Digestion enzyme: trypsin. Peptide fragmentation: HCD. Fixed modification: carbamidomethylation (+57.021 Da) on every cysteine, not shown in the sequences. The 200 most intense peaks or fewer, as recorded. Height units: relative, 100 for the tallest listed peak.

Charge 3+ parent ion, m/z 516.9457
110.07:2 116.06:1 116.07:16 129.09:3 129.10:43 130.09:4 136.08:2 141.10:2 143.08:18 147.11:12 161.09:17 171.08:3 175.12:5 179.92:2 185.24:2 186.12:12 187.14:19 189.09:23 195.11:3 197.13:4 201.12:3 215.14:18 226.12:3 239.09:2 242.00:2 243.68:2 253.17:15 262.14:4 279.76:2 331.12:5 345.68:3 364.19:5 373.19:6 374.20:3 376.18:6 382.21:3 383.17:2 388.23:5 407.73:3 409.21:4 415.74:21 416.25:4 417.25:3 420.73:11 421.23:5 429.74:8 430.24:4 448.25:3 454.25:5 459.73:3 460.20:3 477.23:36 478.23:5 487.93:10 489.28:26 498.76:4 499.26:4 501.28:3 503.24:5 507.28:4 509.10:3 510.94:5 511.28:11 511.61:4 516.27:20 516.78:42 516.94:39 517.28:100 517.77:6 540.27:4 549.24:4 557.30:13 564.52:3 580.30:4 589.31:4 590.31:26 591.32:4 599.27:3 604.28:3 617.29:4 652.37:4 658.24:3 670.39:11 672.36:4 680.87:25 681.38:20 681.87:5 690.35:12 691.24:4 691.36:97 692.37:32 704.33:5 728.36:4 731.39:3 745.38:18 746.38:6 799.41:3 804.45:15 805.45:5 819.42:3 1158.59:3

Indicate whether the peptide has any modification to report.
No modification to report.

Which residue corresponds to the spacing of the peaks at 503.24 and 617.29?
Delta = 114.05; match: asparagine (N) (residue mass 114.04).

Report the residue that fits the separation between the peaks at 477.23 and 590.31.
The gap equals 113.08 and corresponds to leucine or isoleucine (L/I), which has a residue mass of 113.08.

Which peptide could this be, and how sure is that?
* STGKENKITITNDK: 99%

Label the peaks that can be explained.
129.10 [y1-H2O], 130.09 [y1-NH3], 147.11 [y1], 161.09 [a2], 171.08 [b2-H2O], 186.12 [GK internal], 187.14 [IT-CO internal], 189.09 [b2], 197.13 [IT-H2O internal], 215.14 [IT internal], 262.14 [y2], 331.12 [TND internal], 364.19 [b7-H2O^2], 373.19 [b7^2], 376.18 [y3], 420.73 [b8-H2O^2], 421.23 [b8-H2O^2 13C], 429.74 [b8^2], 454.25 [y12^3], 460.20 [y4-NH3], 477.23 [y4], 478.23 [y4 13C], 487.93 [y13^3], 503.24 [b5], 510.94 [prec-H2O^3], 516.94 [prec^3], 590.31 [y5], 591.32 [y5 13C], 599.27 [b6-H2O], 617.29 [b6], 652.37 [y11^2], 672.36 [y12-NH3^2], 680.87 [y12^2], 681.38 [y12^2 13C], 681.87 [y12^2 13C2], 691.36 [y6], 692.37 [y6 13C], 728.36 [b7-NH3], 731.39 [y13^2], 745.38 [b7], 804.45 [y7], 805.45 [y7 13C], 1158.59 [y10-NH3]